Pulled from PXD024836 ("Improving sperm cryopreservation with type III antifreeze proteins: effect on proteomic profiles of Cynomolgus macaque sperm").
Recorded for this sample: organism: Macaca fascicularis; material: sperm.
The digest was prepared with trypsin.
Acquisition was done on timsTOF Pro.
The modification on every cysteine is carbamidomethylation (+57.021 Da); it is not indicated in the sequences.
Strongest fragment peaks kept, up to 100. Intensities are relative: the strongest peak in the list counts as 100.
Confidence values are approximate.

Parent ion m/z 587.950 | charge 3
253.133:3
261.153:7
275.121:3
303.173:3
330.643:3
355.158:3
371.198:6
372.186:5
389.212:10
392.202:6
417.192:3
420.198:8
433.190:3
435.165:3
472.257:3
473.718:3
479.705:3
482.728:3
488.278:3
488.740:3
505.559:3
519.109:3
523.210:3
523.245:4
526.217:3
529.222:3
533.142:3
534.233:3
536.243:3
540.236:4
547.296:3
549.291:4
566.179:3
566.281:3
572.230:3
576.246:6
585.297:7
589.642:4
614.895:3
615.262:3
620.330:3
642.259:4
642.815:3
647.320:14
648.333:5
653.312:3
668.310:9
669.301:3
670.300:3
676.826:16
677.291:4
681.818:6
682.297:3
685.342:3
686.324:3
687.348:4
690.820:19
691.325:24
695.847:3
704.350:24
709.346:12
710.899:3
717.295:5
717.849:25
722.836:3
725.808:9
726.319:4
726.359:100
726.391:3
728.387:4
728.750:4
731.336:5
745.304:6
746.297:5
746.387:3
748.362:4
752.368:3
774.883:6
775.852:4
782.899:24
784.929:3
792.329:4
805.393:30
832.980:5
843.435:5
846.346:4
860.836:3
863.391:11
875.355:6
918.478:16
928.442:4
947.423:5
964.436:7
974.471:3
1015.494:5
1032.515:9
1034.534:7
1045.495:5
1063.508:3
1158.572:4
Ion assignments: {"y2+ +NK": 261.153, "y3+ +Q": 389.212, "y4+ +V": 488.278, "y6+ +DT": 704.350, "y7+ +T": 805.393, "y8+ +L": 918.478, "y9+ +N": 1032.515, "y10++ +H": 585.297, "y12++ +S(ph)N": 725.808, "y3-H2O+": 371.198, "y3-NH3+": 372.186, "y9-NH3+": 1015.494, "y12-H3PO4++": 676.826, "y12-NH3++": 717.295, "y13-H3PO4++": 726.359, "y14-H3PO4++": 782.899, "b5-NH3+": 576.246, "b7-H3PO4+": 746.387, "int(TDTV)": 417.192, "int(S(ph)NHN)": 533.142}
Matches:
1. VIVS(ph)NHNLTDTVQNK - highly likely, 95%
Mods: phosphorylation on S4 | Calculated mass: 1760.8458 Da | Explained intensity: 43% | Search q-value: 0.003 | Measured neutral mass: 1760.828 Da